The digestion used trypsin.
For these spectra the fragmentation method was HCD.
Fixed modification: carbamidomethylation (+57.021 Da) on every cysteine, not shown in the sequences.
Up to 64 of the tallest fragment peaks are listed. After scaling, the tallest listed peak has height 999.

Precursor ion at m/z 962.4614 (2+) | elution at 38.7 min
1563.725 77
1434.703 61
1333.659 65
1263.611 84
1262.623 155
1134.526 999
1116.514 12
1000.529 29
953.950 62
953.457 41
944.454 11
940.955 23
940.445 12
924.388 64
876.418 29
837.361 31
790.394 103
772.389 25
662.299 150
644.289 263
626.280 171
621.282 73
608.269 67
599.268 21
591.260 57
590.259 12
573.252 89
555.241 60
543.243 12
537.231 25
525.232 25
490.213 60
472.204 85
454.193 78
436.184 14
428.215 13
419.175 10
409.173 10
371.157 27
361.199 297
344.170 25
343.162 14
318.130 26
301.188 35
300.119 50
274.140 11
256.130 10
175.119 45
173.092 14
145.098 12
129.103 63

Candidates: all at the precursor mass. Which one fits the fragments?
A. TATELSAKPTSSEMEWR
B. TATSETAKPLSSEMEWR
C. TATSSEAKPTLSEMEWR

Candidate B, TATSETAKPLSSEMEWR.

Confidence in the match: almost certain, 99%
Assigned peaks: a2 = 145.098; b2 = 173.092; y1 = 175.119; b3-18 = 256.130; b3 = 274.140; int(TSE-18) = 300.119; int(TAK) = 301.188; int(TSE) = 318.130; b4-18 = 343.162; y2-17 = 344.170; y2 = 361.199; int(TSET) = 419.175; b5-18 = 472.204; b5 = 490.213; b6-18 = 573.252; b6 = 591.260; y4 = 621.282; b7-18 = 644.289; b7 = 662.299; b8-18 = 772.389; b8 = 790.394; y6 = 837.361; y15^2 = 876.418; y7 = 924.388; precursor-18^2 = 953.457; precursor-17^2 = 953.950; b10 = 1000.529; y9-18 = 1116.514; y9 = 1134.526; y10 = 1262.623; y11 = 1333.659; b15 = 1563.725